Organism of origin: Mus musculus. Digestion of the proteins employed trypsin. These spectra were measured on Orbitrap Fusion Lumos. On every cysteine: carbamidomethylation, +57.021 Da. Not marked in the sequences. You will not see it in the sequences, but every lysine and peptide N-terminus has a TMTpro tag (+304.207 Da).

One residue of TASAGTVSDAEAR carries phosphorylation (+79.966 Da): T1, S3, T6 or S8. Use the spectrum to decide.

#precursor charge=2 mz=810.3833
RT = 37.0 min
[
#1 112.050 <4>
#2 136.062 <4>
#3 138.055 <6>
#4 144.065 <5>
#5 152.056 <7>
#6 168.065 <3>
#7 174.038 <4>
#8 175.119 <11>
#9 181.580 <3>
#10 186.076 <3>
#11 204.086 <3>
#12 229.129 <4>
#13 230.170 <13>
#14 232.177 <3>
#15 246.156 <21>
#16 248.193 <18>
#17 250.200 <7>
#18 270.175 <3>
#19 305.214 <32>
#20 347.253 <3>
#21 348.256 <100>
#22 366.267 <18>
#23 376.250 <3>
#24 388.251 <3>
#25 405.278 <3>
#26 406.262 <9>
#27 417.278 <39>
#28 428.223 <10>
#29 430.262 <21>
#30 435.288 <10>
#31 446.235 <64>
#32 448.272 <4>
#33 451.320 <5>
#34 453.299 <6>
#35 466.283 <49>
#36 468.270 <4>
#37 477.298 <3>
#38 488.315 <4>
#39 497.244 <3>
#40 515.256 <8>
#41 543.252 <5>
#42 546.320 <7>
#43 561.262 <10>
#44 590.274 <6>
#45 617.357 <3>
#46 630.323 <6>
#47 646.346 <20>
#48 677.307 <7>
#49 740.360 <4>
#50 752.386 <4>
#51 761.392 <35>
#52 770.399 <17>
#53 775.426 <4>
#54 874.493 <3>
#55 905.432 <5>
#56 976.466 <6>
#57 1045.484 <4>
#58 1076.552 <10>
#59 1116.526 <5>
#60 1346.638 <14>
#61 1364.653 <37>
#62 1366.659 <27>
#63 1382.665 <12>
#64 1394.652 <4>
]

site: S3 | peptide: TAS(+79.97)AGTVSDAEAR. b1 at 406.262 and b2 at 477.298 will fit S3 but will not fit T1. On the basis of y9 at 905.432 and y10 at 976.466, the site that fits is S3, not T6. Judged by y9 at 905.432 and y10 at 976.466, the fit is to S3 and not to S8.

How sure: 0.99
Matched peaks: 446.235 [y4]; 761.392 [prec-98^2]; 305.214 [whole tag]; 246.156 [y2]; 175.119 [y1]; 1076.552 [b9-98]; 561.262 [y5]; 428.223 [y4-18]; 406.262 [b1]; 546.320 [b3-98]; 976.466 [y10]; 543.252 [y5-18]; 905.432 [y9]; 1116.526 [y12-98]; 1045.484 [y11-98]; 775.426 [b6-98]; 229.129 [y2-17]; 874.493 [b7-98]; 477.298 [b2]; 617.357 [b4-98]